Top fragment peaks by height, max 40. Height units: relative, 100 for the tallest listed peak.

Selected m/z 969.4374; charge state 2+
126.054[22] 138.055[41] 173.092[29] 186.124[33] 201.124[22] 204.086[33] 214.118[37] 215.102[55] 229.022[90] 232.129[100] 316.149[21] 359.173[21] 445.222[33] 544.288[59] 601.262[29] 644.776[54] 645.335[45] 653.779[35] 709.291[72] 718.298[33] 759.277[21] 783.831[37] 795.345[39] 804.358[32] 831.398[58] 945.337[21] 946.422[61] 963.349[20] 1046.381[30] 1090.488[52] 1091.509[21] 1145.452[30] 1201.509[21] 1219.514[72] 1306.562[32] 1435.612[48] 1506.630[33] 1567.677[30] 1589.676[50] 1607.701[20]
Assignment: (cam)-KC(cam)VVTGEDGSESEATVNV
Conf.: 0.65
Other possibilities: K(cam)C(cam)VVTGEDGSESEATVNV (0.25)
Too few site-determining ions to place the modification firmly.
Protein's organism: Homo sapiens
Matched peaks for the first candidate:
  173.09 int. AT
  186.12 b1
  201.12 int. VT
  214.12 y2-H2O
  215.10 y2-NH3
  232.13 y2
  359.17 int. C(cam)VV
  445.22 b3
  544.29 b4
  601.26 b11-H2O++
  644.78 b12-H2O++
  645.34 b5
  653.78 b12++
  709.29 b13-H2O++
  718.30 b13++
  795.35 b15-H2O++
  804.36 b15++
  831.40 b7
  946.42 b8
  1090.49 b10
  1201.51 b11-H2O
  1219.51 b11
  1306.56 b12
  1435.61 b13
  1506.63 b14
  1589.68 b15-H2O
  1607.70 b15

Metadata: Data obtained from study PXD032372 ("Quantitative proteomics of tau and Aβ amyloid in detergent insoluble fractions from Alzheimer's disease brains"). Taxon: Homo sapiens. Sample conditions: material: frontal cortex; clinical group: Alzheimer's disease. Protein digestion was performed with Lys-N. How were the spectra acquired? On Orbitrap Eclipse, using HCD.